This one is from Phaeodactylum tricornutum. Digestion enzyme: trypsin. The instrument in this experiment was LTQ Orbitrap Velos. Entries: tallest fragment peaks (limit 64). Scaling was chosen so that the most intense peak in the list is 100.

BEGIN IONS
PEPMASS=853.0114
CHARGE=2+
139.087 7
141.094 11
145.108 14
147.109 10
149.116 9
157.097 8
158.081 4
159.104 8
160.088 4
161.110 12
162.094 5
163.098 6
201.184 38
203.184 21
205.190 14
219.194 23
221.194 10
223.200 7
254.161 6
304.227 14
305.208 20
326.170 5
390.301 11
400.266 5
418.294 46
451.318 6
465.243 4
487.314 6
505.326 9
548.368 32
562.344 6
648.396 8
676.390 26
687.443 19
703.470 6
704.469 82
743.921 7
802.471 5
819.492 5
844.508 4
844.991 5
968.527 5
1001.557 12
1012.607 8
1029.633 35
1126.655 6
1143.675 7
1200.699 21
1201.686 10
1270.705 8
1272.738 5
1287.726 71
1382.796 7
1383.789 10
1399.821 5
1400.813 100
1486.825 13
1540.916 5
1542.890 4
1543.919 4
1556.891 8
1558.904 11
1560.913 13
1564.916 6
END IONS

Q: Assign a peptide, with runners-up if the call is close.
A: (itraq8)-LSGNPLDRPK(itraq8)
Confidence: secure

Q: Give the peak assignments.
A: y1 = 451.318; y2 = 548.368; y3 = 704.469; y4 = 819.492; y6 = 1029.633; y7 = 1143.675; y8 = 1200.699; y9 = 1287.726; b1 = 418.294; b2 = 505.326; b3 = 562.344; b4 = 676.390; b7 = 1001.557; y3-NH3 = 687.443; y4-NH3 = 802.471; y6-NH3 = 1012.607; y7-NH3 = 1126.655; y9-NH3 = 1270.705; b2-H2O = 487.314; a1 = 390.301; a4 = 648.396; precursor-NH3++ = 844.508; int(RP) = 254.161; int(PLD) = 326.170